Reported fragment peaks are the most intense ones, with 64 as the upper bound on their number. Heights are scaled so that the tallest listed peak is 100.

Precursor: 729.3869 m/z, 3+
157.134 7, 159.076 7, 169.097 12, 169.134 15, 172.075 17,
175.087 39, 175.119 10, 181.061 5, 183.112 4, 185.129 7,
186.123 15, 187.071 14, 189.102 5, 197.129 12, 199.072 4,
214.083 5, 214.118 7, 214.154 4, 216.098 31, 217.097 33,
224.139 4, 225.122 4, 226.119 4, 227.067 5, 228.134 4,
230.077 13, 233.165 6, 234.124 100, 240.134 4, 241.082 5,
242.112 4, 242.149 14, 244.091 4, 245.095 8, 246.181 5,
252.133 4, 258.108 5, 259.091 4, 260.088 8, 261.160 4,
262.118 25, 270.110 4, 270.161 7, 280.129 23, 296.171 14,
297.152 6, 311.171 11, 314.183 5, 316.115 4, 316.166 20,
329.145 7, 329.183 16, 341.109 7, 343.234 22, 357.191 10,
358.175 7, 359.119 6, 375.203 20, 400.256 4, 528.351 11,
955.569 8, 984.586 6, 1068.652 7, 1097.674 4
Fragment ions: 234.124 is a2, 262.118 is b2, 343.234 is y3, 375.203 is b3, 329.183 is internal-ISQ, 242.149 is internal-LAG, 528.351 is y4, 311.171 is internal-ISQ-H2O, 357.191 is b3-H2O, 245.095 is b2-NH3, 341.109 is internal-EDN-H2O, 358.175 is b3-NH3, 329.145 is internal-DNV, 984.586 is y8, 359.119 is internal-EDN, 258.108 is internal-AGE, 246.181 is y2, 316.115 is internal-GEE, 1097.674 is y9
Peptide call: NFLAGEEDNVISQIQK[Carbamidomethyl]PVK 0.40 or none of these 0.60
Measured neutral mass: 2185.139 Da

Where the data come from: The digest was prepared with trypsin. Fragmentation by HCD.